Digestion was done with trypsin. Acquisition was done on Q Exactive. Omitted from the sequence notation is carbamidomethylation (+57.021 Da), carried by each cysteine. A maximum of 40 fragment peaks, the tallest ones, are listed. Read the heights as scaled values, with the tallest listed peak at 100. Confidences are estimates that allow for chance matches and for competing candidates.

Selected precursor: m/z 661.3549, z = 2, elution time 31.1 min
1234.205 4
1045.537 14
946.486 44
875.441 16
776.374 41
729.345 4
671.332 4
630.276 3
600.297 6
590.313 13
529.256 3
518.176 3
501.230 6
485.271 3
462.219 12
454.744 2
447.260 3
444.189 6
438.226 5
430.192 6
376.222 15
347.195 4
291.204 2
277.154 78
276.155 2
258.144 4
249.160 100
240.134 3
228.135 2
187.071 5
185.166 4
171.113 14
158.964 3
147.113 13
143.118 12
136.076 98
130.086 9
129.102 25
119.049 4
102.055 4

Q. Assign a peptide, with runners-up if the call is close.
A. YLVAVGEKDAEK (confidence 0.99)

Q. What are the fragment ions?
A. 102.06 immonium E | 129.10 y1-H2O+ | 130.09 y1-NH3+ | 136.08 immonium Y | 143.12 internal-VA-CO | 147.11 y1+ | 171.11 internal-VA | 187.07 internal-GE | 228.14 internal-AVG | 249.16 a2+ | 258.14 y2-H2O+ | 276.16 y2+ | 277.15 b2+ | 347.20 y3+ | 376.22 b3+ | 430.19 internal-GEKD | 438.23 y8++ | 447.26 b4+ | 462.22 y4+ | 590.31 y5+ | 776.37 y7+ | 875.44 y8+ | 946.49 y9+

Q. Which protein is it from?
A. Small ribosomal subunit protein bS20 (rpsT, A0A0B7GX13, Treponema phagedenis), residues 35 to 46.